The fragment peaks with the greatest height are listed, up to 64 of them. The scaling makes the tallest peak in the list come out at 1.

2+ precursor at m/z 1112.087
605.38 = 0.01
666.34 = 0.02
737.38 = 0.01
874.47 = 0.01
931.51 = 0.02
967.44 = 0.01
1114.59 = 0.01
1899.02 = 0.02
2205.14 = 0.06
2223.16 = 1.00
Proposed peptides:
- IAVMHNADDVILGPGDLGFLR	90%
PTMs: none | Monoisotopic mass: 2222.1518 Da | Bond coverage: 6 of 20
Peak assignments: 2223.16 = p | 666.34 = b6 | 931.51 = y9 | 737.38 = b7 | 874.47 = y8 | 967.44 = b9 | 605.38 = y5

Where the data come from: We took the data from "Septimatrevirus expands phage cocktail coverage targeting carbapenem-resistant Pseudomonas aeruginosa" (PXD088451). Peptides were generated by digestion with trypsin. Recorded on timsTOF HT.